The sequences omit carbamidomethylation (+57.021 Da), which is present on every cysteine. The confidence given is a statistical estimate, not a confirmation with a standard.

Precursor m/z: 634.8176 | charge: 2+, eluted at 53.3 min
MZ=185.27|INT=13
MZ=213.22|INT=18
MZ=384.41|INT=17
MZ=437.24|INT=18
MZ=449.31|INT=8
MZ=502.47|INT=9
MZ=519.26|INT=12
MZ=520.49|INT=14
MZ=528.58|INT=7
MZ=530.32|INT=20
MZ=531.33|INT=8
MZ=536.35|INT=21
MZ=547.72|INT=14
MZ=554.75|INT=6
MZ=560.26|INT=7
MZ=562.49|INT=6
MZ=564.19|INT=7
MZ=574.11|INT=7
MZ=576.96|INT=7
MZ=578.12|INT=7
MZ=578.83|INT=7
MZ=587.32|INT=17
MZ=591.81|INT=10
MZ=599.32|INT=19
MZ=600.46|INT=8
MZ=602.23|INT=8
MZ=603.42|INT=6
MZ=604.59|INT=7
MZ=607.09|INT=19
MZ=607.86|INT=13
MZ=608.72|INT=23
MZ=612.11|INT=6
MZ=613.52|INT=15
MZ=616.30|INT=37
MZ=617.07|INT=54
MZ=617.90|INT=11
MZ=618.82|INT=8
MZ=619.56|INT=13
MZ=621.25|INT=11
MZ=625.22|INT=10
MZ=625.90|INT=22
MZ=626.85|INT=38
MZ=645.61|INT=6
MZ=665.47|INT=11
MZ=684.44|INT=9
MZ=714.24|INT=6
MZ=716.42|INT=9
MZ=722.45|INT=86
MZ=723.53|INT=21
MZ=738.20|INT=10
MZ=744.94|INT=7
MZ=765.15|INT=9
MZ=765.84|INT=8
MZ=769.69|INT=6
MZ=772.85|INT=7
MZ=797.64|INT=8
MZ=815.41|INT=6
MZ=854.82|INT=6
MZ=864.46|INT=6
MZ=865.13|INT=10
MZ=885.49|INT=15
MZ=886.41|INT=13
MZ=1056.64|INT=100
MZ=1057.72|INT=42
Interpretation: LVGNYGEVFDR
Probability: 99%
Competing matches: -
Matched intensity: 45%
Measured neutral mass: 1267.621 Da
Residues whose order the peaks leave open: L1-V2, G3-N4, F9-R11
Ions assigned:
m/z 185.27: a2
m/z 213.22: b2
m/z 384.41: b4
m/z 437.24: y3
m/z 530.32: b5-NH3
m/z 531.33: b5-NH3 M+1
m/z 536.35: y4
m/z 587.32: b6-NH3
m/z 625.90: parent-H2O++
m/z 665.47: y5
m/z 716.42: b7-NH3
m/z 722.45: y6
m/z 723.53: y6 M+1
m/z 815.41: b8-NH3
m/z 885.49: y7
m/z 1056.64: y9
m/z 1057.72: y9 M+1

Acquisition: Proteins were proteolysed with trypsin. The experiment used LTQ Orbitrap Elite as its mass spectrometer. Fragment m/z values are accurate only to about 0.5.